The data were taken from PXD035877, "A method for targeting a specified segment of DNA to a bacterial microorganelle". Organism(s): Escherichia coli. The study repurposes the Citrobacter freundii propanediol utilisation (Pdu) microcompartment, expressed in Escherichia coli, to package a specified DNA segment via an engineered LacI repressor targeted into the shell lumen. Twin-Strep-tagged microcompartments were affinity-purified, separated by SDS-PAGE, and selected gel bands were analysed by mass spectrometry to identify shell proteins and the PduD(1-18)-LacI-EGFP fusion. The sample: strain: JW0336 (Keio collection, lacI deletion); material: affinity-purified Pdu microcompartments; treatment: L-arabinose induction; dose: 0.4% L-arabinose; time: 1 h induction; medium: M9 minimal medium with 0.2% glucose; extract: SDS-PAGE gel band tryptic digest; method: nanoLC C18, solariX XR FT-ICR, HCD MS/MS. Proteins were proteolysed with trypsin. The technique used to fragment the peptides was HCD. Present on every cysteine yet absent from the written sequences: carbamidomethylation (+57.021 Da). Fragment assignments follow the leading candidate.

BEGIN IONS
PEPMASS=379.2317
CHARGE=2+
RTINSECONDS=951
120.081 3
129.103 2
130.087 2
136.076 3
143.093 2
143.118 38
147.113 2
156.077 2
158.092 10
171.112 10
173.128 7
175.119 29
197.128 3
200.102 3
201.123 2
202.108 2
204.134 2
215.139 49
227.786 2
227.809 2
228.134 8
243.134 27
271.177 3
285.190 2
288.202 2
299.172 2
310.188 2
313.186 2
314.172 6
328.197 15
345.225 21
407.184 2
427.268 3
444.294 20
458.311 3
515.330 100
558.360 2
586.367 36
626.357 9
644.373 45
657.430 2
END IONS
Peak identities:
175.119 → y1 +R
288.202 → y2 +L
345.225 → y3 +G
444.294 → y4 +V
515.330 → y5 +A
644.373 → y6 +E
243.134 → b2 +LE
314.172 → b3 +A
158.092 → y1-NH3
271.177 → y2-NH3
328.197 → y3-NH3
427.268 → y4-NH3
626.357 → y6-H2O
215.139 → a2
143.118 → internal-AV-CO
171.112 → internal-AV
228.134 → internal-AVG
Potential peptides:
1. LEAVGLR (confidence 99%)
Modifications: none | Formula: C33H60N10O10 | Monoisotopic mass: 756.4494 Da | Backbone bonds with an ion: 6 of 6 | Protein match: Intermembrane phospholipid transport system ATP-binding protein MlaF (mlaF, P63388) | Protein positions: 129-135 | Species: Escherichia coli | Order taken from the database: none